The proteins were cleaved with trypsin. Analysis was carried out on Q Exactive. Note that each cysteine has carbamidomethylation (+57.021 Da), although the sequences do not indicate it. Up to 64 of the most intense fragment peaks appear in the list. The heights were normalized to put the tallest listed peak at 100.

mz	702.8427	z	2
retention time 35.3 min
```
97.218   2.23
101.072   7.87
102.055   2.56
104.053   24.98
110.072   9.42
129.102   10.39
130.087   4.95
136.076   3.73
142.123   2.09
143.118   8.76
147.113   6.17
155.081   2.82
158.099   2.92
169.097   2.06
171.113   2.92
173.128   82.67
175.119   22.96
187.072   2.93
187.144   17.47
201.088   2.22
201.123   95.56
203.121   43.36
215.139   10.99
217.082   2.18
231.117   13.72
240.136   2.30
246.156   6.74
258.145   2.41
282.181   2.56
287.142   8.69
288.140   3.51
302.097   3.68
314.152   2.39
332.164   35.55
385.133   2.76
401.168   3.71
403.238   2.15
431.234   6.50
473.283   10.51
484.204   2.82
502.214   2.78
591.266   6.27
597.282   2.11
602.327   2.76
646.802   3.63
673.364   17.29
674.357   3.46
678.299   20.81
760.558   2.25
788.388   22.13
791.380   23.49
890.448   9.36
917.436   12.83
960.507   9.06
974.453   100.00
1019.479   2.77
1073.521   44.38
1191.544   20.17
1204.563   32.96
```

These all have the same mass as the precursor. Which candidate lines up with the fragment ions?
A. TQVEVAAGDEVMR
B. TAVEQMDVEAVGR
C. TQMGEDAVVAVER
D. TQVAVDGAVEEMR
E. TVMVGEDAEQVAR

E; TVMVGEDAEQVAR. Per candidate, the matched b and y ions number 1 for A, 1 for B, 2 for C, 2 for D and 13 for E.

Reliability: 99%
Interpreted peaks: imm Q (101.07); imm E (102.06); imm M (104.05); VA-CO internal (143.12); VA internal (171.11); a2 (173.13); y1 (175.12); GE internal (187.07); AE internal (201.09); b2 (201.12); VM-CO internal (203.12); VM internal (231.12); y2 (246.16); MVG internal (288.14); GED internal (302.10); b3-H2O (314.15); b3 (332.16); VGED internal (401.17); a4 (403.24); b4 (431.23); y4 (473.28); y5 (602.33); y6 (673.36); y7 (788.39); y8 (917.44); y9 (974.45); y10 (1073.52); y11 (1204.56)
Another precursor seems to contribute: ITDGEVLSCAANR (2+), giving b2 (215.14); y5 (591.27); y6 (678.30); y7 (791.38); y8 (890.45); y11 (1191.54)